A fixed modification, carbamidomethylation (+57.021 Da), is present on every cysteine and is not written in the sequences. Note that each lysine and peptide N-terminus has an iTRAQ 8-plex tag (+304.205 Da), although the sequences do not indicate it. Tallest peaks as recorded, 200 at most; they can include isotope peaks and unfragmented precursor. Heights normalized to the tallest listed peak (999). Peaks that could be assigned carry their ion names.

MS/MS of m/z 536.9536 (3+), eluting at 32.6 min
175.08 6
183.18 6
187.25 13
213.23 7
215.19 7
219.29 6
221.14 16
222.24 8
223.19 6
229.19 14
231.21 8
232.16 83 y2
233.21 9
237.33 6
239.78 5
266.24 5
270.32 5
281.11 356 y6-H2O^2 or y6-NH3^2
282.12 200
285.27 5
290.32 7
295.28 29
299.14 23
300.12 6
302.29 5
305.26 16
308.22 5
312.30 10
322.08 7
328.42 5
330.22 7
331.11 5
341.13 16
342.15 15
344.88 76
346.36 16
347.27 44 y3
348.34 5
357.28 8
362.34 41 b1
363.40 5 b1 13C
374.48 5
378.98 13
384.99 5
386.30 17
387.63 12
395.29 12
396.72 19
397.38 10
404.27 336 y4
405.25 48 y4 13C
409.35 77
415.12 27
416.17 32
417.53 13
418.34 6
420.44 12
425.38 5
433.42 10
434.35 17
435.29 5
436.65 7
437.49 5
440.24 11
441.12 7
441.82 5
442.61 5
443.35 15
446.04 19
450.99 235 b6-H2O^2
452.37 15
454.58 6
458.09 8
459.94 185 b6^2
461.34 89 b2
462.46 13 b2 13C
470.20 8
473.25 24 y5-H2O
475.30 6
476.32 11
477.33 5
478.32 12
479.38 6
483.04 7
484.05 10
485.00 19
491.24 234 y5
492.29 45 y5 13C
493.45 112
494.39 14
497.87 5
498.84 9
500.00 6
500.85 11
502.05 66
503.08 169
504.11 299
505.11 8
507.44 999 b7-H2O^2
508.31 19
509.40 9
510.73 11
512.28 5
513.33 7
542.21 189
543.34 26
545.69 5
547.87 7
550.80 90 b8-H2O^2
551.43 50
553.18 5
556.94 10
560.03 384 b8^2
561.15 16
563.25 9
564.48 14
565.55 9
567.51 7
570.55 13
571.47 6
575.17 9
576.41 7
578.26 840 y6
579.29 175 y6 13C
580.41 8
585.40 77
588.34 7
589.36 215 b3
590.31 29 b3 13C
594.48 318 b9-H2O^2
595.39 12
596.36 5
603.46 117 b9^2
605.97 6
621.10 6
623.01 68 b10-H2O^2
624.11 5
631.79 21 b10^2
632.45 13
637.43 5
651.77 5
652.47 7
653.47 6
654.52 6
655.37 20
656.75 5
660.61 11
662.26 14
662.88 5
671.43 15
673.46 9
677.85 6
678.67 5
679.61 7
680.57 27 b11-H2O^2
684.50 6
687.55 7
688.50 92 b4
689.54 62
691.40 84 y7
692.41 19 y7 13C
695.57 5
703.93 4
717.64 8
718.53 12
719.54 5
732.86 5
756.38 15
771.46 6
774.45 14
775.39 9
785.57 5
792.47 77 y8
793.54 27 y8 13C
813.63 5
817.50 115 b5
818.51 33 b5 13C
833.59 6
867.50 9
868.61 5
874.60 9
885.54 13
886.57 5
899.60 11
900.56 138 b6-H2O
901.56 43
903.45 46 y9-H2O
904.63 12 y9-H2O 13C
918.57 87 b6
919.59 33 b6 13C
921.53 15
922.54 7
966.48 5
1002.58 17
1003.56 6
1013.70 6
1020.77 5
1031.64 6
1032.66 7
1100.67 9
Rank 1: GVQVETISSGDGR (99%)
Modifications: only the fixed ones; Precursor error: -2.0 ppm; Explained intensity: 67%; Bond coverage: 11 of 12; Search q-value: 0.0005

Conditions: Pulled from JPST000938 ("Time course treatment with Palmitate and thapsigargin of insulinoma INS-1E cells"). Species of origin: Rattus rattus. Sample conditions: material: INS-1E insulinoma cells; strain: INS-1E. Digestion: trypsin. Fragmentation was carried out by CID, with LTQ Orbitrap Velos as the instrument. Fragment tolerance: 0.5 m/z.